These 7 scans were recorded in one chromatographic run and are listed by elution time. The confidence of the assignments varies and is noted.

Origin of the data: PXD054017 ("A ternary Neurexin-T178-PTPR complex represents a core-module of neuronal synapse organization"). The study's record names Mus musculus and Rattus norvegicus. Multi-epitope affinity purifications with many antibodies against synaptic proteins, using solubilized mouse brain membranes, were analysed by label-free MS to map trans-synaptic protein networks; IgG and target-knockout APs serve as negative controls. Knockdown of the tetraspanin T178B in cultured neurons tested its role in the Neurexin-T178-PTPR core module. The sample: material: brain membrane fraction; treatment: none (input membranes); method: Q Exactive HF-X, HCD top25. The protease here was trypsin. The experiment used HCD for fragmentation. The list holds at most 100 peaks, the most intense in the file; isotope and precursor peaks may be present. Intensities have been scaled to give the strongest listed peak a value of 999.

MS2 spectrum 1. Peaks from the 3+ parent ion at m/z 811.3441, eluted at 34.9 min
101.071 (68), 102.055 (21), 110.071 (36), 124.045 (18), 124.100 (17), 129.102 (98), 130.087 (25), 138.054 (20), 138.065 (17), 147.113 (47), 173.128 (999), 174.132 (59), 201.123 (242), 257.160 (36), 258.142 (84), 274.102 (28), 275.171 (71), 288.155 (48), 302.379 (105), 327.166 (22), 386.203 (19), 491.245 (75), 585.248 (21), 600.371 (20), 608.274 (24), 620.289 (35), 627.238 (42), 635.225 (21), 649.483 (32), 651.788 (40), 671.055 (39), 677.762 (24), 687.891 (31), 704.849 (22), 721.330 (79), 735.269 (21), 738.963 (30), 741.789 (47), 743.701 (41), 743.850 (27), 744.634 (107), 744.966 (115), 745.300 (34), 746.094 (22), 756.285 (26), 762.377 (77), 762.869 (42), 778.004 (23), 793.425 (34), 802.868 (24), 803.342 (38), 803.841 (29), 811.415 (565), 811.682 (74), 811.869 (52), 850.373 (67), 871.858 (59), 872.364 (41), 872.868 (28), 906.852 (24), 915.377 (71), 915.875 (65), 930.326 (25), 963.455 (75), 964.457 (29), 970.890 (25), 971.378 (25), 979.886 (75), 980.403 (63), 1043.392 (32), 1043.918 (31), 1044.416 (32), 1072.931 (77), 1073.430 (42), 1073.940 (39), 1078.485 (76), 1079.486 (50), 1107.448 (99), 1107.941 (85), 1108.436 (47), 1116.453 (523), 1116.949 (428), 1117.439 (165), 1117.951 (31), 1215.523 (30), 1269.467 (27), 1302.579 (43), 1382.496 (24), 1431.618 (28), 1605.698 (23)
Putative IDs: {"TVSGEESHC[Propionamide]ESHDLETESEQK": "leaning, 75%"}
Interpreted peaks: 101.07 immonium Q, 102.06 immonium E, 110.07 immonium H, 129.10 y1-H2O, 130.09 y1-NH3, 147.11 y1, 173.13 a2, 174.13 a2 isotope, 201.12 b2, 257.16 y2-H2O, 258.14 y2-NH3, 274.10 internal SGE, 275.17 y2, 288.16 b3, 327.17 b4-H2O, 386.20 y3-H2O, 491.25 y4, 585.25 b6-H2O, 608.27 y10++, 620.29 y5, 651.79 y11++, 677.76 b12++, 721.33 y6, 735.27 b13++, 744.63 y19+++, 744.97 y19+++ isotope, 745.30 y19+++ 2nd isotope, 803.34 y13++, 803.84 y13++ isotope, 850.37 y7, 871.86 y14++, 872.36 y14++ isotope, 872.87 y14++ 2nd isotope, 906.85 b16++, 915.38 y15++, 915.88 y15++ isotope, 963.46 y8, 964.46 y8 isotope, 970.89 y16-H2O++, 971.38 b17++, 979.89 y16++, 980.40 y16++ isotope, 1072.93 y18++, 1073.43 y18++ isotope, 1073.94 y18++ 2nd isotope, 1078.49 y9, 1079.49 y9 isotope, 1107.45 y19-H2O++, 1107.94 y19-H2O++ isotope, 1108.44 y19-H2O++ 2nd isotope, 1116.45 y19++, 1116.95 y19++ isotope, 1117.44 y19++ 2nd isotope, 1117.95 y19++ 3rd isotope, 1215.52 y10, 1302.58 y11, 1431.62 y12, 1605.70 y13

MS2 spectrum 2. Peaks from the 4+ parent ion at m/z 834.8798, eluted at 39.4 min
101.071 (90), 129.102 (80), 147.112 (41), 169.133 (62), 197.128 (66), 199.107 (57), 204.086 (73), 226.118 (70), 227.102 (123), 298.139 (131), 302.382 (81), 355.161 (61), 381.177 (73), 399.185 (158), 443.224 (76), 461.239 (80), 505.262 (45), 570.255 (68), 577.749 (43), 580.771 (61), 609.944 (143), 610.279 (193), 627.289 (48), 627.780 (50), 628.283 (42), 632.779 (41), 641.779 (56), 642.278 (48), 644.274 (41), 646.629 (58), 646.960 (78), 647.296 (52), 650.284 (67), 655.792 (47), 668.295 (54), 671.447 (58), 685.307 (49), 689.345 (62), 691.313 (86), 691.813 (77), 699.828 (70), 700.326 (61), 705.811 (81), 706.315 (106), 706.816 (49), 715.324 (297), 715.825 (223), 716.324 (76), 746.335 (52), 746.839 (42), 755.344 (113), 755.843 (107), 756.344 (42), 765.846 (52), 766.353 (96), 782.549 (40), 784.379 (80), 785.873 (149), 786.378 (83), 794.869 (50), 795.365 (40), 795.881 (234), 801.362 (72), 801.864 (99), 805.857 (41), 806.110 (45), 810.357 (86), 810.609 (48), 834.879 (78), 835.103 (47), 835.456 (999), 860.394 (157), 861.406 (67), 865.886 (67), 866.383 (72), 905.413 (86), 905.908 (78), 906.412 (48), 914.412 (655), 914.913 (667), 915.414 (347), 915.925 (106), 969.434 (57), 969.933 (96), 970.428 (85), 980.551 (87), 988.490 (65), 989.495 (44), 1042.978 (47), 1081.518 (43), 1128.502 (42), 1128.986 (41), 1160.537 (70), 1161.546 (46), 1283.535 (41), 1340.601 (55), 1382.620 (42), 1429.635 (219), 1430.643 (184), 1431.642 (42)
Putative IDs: {"VPQESKDPAEGN[Deamidated]GAQPEATPGDGDKPEETQEK": "confident, 98%"}
PTMs: deamidation on N12
Calculated mass: 3335.4913 Da
Interpreted peaks: 101.07 immonium Q, 129.10 y1-H2O, 147.11 y1, 169.13 a2, 197.13 b2, 199.11 internal TP, 226.12 internal PQ, 227.10 internal PE, 298.14 internal PAE, 355.16 internal PQE, 399.19 internal PEAT, 505.26 y4, 570.26 internal PGDGDK, 580.77 y10++, 609.94 y17+++, 610.28 y17+++ isotope, 627.29 b12++, 627.78 b12++ isotope, 628.28 b12++ 2nd isotope, 655.79 b13++, 685.31 internal PQESKD, 691.31 b14++, 691.81 b14++ isotope, 706.32 y13-H2O++, 706.82 y13-H2O++ isotope, 715.32 y13++, 715.83 y13++ isotope, 716.32 y13++ 2nd isotope, 755.34 b15++, 755.84 b15++ isotope, 756.34 b15++ 2nd isotope, 765.85 y14++, 766.35 y14++ isotope, 784.38 b7, 794.87 b16-H2O++, 795.37 b16-H2O++ isotope, 801.36 y15++, 801.86 y15++ isotope, 834.88 parent++++, 860.39 y7, 861.41 y7 isotope, 865.89 y16++, 866.38 y16++ isotope, 905.41 y17-H2O++, 905.91 y17-H2O++ isotope, 906.41 y17-H2O++ 2nd isotope, 914.41 y17++, 914.91 y17++ isotope, 915.41 y17++ 2nd isotope, 915.93 y17++ 3rd isotope, 969.43 y18-H2O++, 969.93 y18-NH3++, 970.43 y18-NH3++ isotope, 988.49 y8, 989.50 y8 isotope, 1081.52 b10, 1128.50 y22++, 1128.99 y22++ isotope, 1160.54 y10, 1161.55 y10 isotope, 1429.64 y13, 1430.64 y13 isotope, 1431.64 y13 2nd isotope

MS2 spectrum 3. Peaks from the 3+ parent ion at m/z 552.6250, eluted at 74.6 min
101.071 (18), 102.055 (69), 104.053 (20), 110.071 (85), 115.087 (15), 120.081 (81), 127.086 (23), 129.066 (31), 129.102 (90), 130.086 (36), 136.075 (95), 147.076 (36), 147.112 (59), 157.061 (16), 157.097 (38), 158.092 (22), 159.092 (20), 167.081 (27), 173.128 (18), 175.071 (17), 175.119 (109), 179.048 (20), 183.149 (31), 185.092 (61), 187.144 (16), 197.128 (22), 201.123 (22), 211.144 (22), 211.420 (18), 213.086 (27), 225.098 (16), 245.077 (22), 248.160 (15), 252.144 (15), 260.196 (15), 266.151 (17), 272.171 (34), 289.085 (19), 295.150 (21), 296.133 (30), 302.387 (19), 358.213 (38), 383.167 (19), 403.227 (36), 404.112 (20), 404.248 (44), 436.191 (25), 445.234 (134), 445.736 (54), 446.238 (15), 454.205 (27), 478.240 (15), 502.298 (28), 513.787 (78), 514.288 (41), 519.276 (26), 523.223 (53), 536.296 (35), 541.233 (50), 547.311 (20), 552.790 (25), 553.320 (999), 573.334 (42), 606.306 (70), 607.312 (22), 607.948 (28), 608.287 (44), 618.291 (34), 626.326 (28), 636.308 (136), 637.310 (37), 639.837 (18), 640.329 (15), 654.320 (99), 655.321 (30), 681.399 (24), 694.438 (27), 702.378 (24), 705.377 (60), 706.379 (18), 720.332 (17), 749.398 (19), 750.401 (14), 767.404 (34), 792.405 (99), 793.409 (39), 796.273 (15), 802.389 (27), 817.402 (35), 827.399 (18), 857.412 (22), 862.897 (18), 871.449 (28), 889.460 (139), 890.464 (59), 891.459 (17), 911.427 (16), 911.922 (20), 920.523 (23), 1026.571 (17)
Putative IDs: {"SAHSASLIPSVSN[Deamidated]GSLK": "confident, 99%"}
PTMs: deamidation on N13
Calculated mass: 1654.8526 Da
Interpreted peaks: 110.07 immonium H, 129.10 y1-H2O, 130.09 y1-NH3, 147.11 y1, 260.20 y2, 296.13 b3, 383.17 b4, 404.25 y4, 436.19 b5-H2O, 445.23 y9++, 445.74 y9++ isotope, 446.24 y9++ 2nd isotope, 454.21 b5, 519.28 y5, 523.22 b6-H2O, 541.23 b6, 606.31 y6, 607.31 y6 isotope, 618.29 b13-NH3++, 626.33 a7, 636.31 b7-H2O, 637.31 b7-H2O isotope, 654.32 b7, 655.32 b7 isotope, 705.38 y7, 706.38 y7 isotope, 749.40 y15++, 767.40 b8, 792.41 y8, 793.41 y8 isotope, 871.45 y9-H2O, 889.46 y9, 890.46 y9 isotope, 891.46 y9 2nd isotope

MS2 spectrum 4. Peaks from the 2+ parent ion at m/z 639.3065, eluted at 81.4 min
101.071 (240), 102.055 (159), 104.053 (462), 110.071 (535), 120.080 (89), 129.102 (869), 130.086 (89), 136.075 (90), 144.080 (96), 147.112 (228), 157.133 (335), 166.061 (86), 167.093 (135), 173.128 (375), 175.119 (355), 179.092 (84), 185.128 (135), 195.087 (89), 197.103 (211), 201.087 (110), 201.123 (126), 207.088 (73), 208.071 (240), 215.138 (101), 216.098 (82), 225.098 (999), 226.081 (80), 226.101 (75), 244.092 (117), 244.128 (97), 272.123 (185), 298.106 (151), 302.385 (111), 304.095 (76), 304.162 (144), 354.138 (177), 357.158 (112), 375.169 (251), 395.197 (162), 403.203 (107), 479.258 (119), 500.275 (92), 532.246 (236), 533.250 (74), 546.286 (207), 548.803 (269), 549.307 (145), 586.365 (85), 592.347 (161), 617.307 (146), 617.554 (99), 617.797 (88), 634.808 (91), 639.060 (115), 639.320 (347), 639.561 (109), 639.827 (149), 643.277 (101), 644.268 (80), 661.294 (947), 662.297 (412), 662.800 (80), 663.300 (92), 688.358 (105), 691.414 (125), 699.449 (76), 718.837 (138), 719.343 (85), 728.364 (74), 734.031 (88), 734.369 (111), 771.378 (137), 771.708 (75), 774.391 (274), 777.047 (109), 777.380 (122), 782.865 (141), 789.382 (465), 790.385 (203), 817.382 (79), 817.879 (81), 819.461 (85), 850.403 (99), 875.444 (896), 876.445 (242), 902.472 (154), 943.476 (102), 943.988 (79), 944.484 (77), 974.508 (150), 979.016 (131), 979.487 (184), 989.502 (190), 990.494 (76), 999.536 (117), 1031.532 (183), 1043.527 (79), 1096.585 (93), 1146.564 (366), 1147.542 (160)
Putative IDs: {"MN[Deamidated]GVTLDLEER": "confident, 99%"}
PTMs: deamidation on N2
Calculated mass: 1276.5969 Da
Interpreted peaks: 102.06 immonium E, 104.05 immonium M, 175.12 y1, 272.12 internal N[Deamidated]GV, 304.10 b3, 304.16 y2, 479.26 y8-NH3++, 546.29 y4, 617.31 b6, 774.39 y6, 875.44 y7, 876.45 y7 isotope, 974.51 y8, 1031.53 y9, 1146.56 y10

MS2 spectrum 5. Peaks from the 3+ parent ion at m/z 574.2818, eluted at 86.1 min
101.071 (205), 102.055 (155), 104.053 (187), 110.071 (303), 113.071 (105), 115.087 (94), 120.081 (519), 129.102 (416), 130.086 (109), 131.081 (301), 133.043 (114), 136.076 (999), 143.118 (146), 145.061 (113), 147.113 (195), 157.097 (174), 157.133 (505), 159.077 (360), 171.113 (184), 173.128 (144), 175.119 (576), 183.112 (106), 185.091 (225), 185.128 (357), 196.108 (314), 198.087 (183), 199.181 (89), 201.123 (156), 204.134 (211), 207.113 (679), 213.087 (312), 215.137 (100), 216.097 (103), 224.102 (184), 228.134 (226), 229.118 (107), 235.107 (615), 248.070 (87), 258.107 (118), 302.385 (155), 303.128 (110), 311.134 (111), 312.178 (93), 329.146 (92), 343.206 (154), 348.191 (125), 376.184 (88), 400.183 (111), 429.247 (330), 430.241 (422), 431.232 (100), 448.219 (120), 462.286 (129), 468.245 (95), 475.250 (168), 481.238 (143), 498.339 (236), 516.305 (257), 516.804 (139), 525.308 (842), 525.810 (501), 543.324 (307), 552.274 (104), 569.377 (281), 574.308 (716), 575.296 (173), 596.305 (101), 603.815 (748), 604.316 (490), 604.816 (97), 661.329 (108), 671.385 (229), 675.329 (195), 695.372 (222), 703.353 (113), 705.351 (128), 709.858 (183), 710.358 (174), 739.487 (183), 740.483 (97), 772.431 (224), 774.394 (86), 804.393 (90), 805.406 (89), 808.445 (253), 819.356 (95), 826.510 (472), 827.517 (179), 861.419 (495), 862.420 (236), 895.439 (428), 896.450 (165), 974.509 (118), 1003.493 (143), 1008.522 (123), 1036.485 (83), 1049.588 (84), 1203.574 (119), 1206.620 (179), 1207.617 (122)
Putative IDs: {"ASGSPDPTISWFRN[Deamidated]GK": "confident, 98%"}
PTMs: deamidation on N14
Calculated mass: 1719.8216 Da
Interpreted peaks: 120.08 immonium F, 129.10 y1-H2O, 130.09 y1-NH3, 131.08 a2, 147.11 y1, 159.08 b2, 198.09 b3-H2O, 204.13 y2, 216.10 b3, 303.13 b4, 329.15 internal SGSP, 400.18 b5, 448.22 y7++, 603.82 y10++, 604.32 y10++ isotope, 604.82 y10++ 2nd isotope, 661.33 y11++, 709.86 y12++, 710.36 y12++ isotope, 895.44 y7, 896.45 y7 isotope, 1008.52 y8, 1206.62 y10, 1207.62 y10 isotope

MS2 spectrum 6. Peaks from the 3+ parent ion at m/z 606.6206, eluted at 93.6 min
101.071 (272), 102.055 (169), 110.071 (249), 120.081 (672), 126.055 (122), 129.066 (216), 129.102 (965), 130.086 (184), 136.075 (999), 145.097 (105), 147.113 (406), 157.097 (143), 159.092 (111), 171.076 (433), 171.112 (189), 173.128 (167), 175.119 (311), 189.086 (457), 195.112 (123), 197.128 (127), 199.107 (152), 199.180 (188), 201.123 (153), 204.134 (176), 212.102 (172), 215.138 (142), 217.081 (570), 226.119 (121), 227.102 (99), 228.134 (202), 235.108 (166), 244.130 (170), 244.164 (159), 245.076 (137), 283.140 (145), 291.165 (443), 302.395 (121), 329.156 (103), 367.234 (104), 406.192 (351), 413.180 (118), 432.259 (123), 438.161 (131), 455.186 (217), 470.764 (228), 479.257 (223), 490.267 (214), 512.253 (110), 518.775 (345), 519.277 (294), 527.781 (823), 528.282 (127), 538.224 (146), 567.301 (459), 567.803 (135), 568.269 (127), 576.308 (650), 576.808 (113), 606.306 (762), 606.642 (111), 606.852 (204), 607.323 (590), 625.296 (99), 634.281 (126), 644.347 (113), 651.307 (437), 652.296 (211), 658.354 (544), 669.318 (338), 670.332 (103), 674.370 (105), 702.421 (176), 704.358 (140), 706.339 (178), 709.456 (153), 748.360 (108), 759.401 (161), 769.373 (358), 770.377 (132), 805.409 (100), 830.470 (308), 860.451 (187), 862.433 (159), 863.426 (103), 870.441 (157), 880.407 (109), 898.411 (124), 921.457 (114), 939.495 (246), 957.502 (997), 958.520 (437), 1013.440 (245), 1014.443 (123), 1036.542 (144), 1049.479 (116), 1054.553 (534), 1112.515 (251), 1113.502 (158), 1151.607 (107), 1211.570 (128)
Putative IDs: {"TDFDKVVDEYSLN[Deamidated]SGK": "confident, 99%"}
PTMs: deamidation on N13
Calculated mass: 1816.8367 Da
Interpreted peaks: 102.06 immonium E, 120.08 immonium F, 129.10 y1-H2O, 130.09 y1-NH3, 136.08 immonium Y, 147.11 y1, 189.09 a2, 204.13 y2, 217.08 b2, 291.17 y3, 406.19 y4, 490.27 internal FDKV, 670.33 y12++, 706.34 b6, 769.37 y7, 770.38 y7 isotope, 805.41 b7, 880.41 y8-H2O, 898.41 y8, 1013.44 y9, 1014.44 y9 isotope, 1049.48 b9, 1112.52 y10, 1113.50 y10 isotope, 1211.57 y11

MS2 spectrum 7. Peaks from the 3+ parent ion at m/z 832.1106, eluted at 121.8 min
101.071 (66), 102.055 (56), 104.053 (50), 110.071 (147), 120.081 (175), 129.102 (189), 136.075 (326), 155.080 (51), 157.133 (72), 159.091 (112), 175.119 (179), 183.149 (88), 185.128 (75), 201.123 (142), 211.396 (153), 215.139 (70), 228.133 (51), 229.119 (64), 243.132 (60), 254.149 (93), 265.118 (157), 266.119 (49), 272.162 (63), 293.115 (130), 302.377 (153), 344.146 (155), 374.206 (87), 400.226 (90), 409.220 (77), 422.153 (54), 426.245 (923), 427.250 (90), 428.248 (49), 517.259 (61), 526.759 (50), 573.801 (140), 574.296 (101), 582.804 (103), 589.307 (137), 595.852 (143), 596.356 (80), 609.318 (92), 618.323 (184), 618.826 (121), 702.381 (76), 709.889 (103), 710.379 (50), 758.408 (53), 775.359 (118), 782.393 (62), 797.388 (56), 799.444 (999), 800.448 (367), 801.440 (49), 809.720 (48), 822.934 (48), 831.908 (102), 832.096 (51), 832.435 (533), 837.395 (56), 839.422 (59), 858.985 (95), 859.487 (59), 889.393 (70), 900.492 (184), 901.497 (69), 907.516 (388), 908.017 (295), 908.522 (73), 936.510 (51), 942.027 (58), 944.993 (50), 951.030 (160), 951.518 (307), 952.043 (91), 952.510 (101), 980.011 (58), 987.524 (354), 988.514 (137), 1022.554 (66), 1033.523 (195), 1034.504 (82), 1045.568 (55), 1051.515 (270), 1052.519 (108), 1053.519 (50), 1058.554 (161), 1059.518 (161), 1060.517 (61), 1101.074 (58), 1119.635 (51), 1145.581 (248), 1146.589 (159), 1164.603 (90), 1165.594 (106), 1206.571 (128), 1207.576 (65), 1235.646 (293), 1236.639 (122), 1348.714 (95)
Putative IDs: {"LWTHPSDLTIALSASTPLYPPGR at M+1": "confident, 99%"}
PTMs: none
Calculated mass: 2492.3064 Da
Interpreted peaks: 110.07 immonium H, 136.08 immonium Y, 155.08 internal PG, 157.13 internal IA-CO, 159.09 immonium W, 175.12 y1, 185.13 internal IA, 201.12 internal LS, 215.14 internal LT, 229.12 internal DL, 254.15 internal ALS-H2O, 272.16 internal ALS, 374.21 internal PLY, 400.23 y7++, 409.22 y4-NH3, 426.25 y4, 427.25 y4 isotope, 428.25 y4 2nd isotope, 517.26 b9-H2O++, 573.80 b10-H2O++, 574.30 b10-H2O++ isotope, 582.80 b10++, 589.31 y5, 609.32 b11-H2O++, 618.32 b11++, 618.83 b11++ isotope, 799.44 y7, 800.45 y7 isotope, 801.44 y7 2nd isotope, 837.40 b7, 900.49 y8, 901.50 y8 isotope, 987.52 y9, 988.51 y9 isotope, 1051.52 b9, 1052.52 b9 isotope, 1053.52 b9 2nd isotope, 1058.55 y10, 1145.58 y11, 1146.59 y11 isotope, 1164.60 b10, 1165.59 b10 isotope, 1235.65 b11, 1236.64 b11 isotope, 1348.71 b12